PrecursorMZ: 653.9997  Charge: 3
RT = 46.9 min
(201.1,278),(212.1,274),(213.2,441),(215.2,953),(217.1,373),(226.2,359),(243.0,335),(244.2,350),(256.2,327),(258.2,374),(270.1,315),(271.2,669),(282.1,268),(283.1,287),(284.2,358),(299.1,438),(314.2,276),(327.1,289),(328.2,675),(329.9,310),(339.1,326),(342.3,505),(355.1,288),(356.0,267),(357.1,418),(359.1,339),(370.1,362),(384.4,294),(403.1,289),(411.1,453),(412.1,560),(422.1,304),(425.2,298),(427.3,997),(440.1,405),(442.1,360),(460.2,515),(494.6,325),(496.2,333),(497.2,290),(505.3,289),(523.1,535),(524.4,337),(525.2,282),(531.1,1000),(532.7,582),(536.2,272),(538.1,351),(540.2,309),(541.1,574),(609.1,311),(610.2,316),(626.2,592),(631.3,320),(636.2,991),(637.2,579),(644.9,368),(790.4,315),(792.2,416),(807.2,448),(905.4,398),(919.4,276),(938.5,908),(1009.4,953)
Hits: {"DVIVIGGGDTGADC[Carbamidomethyl]VATALR": 0.90}
Elemental formula: C81H138N24O30S
Matched intensity: 20%
Source protein: Glutamate synthase [NADPH] small chain (gltB, O34399)
Residues: 294-313
Organism: Bacillus subtilis
Precursor neutral mass: 1958.977 Da
Stretches of unproven order: D1-V2, G6-A12, C14-V15, A18-R20
Assigned peaks:
531.1 → y5
427.3 → b4
215.2 → b2
328.2 → b3
460.2 → y4
905.4 → y8
359.1 → y3
790.4 → y7
540.2 → b5

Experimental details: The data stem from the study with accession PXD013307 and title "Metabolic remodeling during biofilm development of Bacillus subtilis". In terms of species, the sample is from Bacillus subtilis subsp. subtilis NCIB 3610 = ATCC 6051 = DSM 10. For digestion, trypsin was used. Fragmented using HCD. Fragment m/z values are accurate only to about 0.5.